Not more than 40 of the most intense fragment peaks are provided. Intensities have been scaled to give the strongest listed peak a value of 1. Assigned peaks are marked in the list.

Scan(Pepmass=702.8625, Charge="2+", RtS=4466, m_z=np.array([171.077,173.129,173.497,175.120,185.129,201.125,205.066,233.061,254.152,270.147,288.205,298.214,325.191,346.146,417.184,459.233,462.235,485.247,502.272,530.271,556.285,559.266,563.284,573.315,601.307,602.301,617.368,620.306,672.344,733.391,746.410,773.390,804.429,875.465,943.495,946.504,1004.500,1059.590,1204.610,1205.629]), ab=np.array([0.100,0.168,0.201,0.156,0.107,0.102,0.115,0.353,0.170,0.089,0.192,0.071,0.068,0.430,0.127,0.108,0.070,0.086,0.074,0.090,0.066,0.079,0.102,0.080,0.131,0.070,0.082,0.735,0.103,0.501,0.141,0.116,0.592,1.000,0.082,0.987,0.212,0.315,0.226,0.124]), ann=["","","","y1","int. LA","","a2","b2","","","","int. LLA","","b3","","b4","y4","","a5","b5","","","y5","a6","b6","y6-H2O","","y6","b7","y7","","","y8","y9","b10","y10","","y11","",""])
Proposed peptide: AC[+58.0055]LLAAALGTTGER [99%]
Mods: carboxymethylation on C2
Chemical formula: C58H101N17O21S
Monoisotopic mass: 1403.7079 Da
Error: +1.8 ppm
Protein match: Kelch repeat and BTB domain-containing protein 11 (Kbtbd11, Q8BNW9)
Residues: 300-313
Taxon: Mus musculus
Precursor neutral mass: 1403.710 Da
Order not shown by the fragments: A1-C2, T11-E13

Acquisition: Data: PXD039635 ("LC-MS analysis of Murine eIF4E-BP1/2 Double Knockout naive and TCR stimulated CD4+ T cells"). The sample under study is from Mus musculus. Conditions of this sample: material: CD4+ T cells. The proteins underwent trypsin digestion. The measurements were made on Orbitrap Fusion.